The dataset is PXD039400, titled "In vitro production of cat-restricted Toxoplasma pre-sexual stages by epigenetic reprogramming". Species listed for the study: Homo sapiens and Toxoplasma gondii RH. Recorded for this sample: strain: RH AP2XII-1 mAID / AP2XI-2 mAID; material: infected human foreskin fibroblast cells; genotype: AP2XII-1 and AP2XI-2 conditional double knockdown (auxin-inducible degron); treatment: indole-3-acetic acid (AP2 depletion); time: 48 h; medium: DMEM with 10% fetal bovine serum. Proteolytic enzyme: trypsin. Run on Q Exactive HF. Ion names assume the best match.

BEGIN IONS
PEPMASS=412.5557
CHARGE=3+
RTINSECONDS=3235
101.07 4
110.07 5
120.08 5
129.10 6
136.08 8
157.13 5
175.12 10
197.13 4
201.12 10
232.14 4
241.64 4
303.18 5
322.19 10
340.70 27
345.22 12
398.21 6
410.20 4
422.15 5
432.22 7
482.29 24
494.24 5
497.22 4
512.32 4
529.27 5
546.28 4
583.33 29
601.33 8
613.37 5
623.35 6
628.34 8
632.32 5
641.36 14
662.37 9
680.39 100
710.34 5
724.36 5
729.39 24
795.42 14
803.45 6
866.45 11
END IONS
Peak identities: {"a2+": 101.07, "imm H": 110.07, "y1+": 175.12, "y2+": 232.14, "y4++": 241.64, "y6++": 340.70, "y3+": 345.22, "y7++": 398.21, "y4+": 482.29, "b10-NH3++": 494.24, "y5+": 583.33, "y6-H2O+": 662.37, "y6+": 680.39, "y7+": 795.42, "y8+": 866.45}
Match: GAQLADPTHLGR
Posterior probability: 99%
Mods: none
Mass error: +2.8 ppm
Cleavages seen: 8 of 11
Taxon: Toxoplasma gondii